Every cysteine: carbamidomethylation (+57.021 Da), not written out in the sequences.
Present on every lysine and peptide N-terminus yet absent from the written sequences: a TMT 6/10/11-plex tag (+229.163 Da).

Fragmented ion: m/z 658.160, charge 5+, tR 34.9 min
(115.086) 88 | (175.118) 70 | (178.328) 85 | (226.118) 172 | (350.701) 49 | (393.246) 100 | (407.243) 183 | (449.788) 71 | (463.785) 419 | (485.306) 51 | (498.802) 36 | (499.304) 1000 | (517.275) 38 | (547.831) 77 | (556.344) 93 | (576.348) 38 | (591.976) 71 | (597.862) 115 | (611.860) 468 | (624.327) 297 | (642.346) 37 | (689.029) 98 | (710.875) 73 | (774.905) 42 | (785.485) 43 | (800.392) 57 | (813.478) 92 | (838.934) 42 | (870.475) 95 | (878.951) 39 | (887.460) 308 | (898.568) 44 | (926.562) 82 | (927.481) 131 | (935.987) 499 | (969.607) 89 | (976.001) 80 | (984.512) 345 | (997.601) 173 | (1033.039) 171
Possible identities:
1) RGAEGILAPQPPPPQQHQERPGAAAIGSAR [very high, 99%]
Modifications: only the fixed ones; Formula: C139[13C]4H233N46[15N]O42; Source protein: Ataxin-2-like protein (ATXN2L, Q8WWM7); Location: 71-100; Taxon: Homo sapiens; Observed mass: 3285.764 Da; Stretches of unproven order: R1-G5, Q18-R20, P21-A29
Annotated peaks: 175.118 y1; 226.118 internal PQ; 350.701 b5(2+); 407.243 b6(2+); 463.785 b7(2+); 499.304 b8(2+); 517.275 internal PQPPP; 547.831 b9(2+); 591.976 y17(3+); 611.860 b10(2+); 624.327 y18(3+); 642.346 y13(2+); 689.029 y20(3+); 710.875 y14(2+); 774.905 y15(2+); 785.485 a6; 813.478 b6; 838.934 y16(2+); 870.475 y10; 878.951 y17-17(2+); 887.460 y17(2+); 898.568 a7; 926.562 b7; 927.481 y18-17(2+); 935.987 y18(2+); 969.607 a8; 976.001 y19-17(2+); 984.512 y19(2+); 997.601 b8; 1033.039 y20(2+)

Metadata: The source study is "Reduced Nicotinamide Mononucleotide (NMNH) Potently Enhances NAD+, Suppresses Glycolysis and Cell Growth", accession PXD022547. The sample was sourced from Homo sapiens. Sample conditions: material: cultured cells. The protease used was trypsin. Instrument: Orbitrap Fusion Lumos; fragmentation: HCD.